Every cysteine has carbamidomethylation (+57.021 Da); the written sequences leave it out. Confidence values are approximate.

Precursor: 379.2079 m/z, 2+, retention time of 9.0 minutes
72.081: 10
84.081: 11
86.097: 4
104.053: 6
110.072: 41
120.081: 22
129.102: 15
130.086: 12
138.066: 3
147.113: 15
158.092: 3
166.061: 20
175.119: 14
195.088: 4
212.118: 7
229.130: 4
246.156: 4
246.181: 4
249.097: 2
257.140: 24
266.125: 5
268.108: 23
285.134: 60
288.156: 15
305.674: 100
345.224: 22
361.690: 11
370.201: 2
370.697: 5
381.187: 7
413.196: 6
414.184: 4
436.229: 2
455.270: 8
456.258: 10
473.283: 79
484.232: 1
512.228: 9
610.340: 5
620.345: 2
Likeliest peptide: HGSVMVK
Match confidence: probable, 90%
Other contenders: none
Elemental formula: C32H56N10O9S; Monoisotopic mass: 756.3952 Da; Precursor error: +7.9 ppm; Matched intensity: 23%; Bond coverage: 5 of 6; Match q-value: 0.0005
Ions assigned:
  147.113 y1
  246.181 y2
  620.345 y6
  195.088 b2
  381.187 b4
  512.228 b5
  129.102 y1-18
  130.086 y1-17
  484.232 a5
  370.201 p-18(2+)
  72.081 imm. V
  84.081 imm. K-17
  104.053 imm. M
  110.072 imm. H

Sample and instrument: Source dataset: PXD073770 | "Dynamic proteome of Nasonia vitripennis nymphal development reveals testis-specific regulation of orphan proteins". Species: Nasonia vitripennis. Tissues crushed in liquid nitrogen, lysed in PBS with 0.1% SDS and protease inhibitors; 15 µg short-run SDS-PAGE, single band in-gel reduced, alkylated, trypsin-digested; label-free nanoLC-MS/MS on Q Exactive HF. The protease here was trypsin. For these measurements the instrument was Q Exactive HF.